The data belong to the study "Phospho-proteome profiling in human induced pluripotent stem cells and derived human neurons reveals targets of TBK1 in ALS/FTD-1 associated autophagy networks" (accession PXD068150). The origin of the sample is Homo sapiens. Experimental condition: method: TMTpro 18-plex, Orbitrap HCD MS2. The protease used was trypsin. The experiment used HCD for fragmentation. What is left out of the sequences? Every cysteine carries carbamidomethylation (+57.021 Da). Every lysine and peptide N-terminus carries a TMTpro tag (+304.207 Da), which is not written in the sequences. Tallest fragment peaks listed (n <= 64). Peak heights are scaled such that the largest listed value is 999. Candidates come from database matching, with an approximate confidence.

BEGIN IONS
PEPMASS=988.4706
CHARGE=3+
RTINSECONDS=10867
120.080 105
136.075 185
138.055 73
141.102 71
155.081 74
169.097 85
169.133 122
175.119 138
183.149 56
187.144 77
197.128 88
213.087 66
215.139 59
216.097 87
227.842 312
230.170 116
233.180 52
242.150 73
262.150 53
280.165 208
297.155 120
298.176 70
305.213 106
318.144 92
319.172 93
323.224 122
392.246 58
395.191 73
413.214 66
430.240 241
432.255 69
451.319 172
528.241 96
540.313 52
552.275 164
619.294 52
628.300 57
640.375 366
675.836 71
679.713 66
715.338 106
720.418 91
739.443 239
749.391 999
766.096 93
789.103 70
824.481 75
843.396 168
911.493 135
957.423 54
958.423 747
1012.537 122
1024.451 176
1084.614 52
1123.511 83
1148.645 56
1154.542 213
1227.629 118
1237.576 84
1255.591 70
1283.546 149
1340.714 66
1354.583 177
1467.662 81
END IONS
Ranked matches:
#1 SCYQDPVTLQLACVCDPGYIGSR: 99%
Elemental formula: C120[13C]7H200N32[15N]2O41S3
Theoretical neutral mass: 2962.3948 Da
Cleavages seen: 17 of 22
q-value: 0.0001
Protein: Laminin subunit beta-1 (LAMB1, P07942)
Taxon: Homo sapiens
Observed mass: 2962.390 Da
Residues the ladder does not order: P6-V7, L9-Q10, C15-D16, P17-Y19
What each peak is: 136.075 is Imm-Y, 155.081 is int(PG), 169.133 is int(PV-CO), 175.119 is y1+, 187.144 is int(TL-CO), 197.128 is int(PV), 213.087 is int(DP), 215.139 is int(TL), 242.150 is int(LQ), 262.150 is y2+, 280.165 is int(PVT-H2O), 298.176 is int(PVT), 305.213 is whole tag, 318.144 is int(PGY), 319.172 is y3+, 392.246 is b1+, 432.255 is y4+, 552.275 is b2+, 715.338 is b3+, 749.391 is y7+, 843.396 is b4+, 958.423 is b5+, 1024.451 is y9+, 1123.511 is y10+, 1154.542 is b7+, 1237.576 is b8-H2O+, 1255.591 is b8+, 1283.546 is y11+, 1354.583 is y12+, 1467.662 is y13+